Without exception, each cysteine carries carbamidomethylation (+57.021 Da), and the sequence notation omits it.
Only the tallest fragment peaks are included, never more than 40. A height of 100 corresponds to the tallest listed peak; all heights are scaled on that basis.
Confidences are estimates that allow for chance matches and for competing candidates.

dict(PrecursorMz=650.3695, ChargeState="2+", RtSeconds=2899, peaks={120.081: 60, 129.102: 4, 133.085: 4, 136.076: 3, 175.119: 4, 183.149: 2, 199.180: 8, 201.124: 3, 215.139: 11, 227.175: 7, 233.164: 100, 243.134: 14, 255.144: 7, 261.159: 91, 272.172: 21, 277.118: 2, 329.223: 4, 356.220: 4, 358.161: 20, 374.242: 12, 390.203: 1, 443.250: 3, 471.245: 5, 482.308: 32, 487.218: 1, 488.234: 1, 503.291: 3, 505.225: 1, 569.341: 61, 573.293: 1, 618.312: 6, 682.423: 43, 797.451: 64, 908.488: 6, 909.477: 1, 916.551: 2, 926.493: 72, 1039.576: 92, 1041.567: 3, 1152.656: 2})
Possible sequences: {"FLLEDISPIPR": 0.99}
Modifications: none | Calculated monoisotopic mass: 1298.7234 Da | Backbone bonds with an ion: 9 of 10 | Protein: Phosphoribosylformylglycinamidine synthase (NEZAVI_LOCUS4577, A0A9P0E857) | Position in protein: 637-647 | Order not fixed by the main ion series: P8-I9
Identified fragments: 120.081 imm F, 175.119 y1, 199.180 int. LL-CO, 201.124 int. IS, 215.139 int. LE-CO, 227.175 int. LL, 233.164 a2, 243.134 int. LE, 255.144 y2-NH3, 261.159 b2, 272.172 y2, 356.220 int. LLE, 358.161 int. LED, 374.242 b3, 471.245 int. LLED, 482.308 y4, 503.291 b4, 569.341 y5, 618.312 b5, 682.423 y6, 797.451 y7, 908.488 y8-H2O, 926.493 y8, 1039.576 y9, 1152.656 y10

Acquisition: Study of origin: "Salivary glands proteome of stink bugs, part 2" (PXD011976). The material is from Nezara viridula. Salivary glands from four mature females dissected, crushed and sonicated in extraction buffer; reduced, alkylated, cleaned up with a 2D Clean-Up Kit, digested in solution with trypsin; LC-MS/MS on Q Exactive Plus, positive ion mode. Cleavage enzyme: trypsin. Note that the instrument was Q Exactive Plus.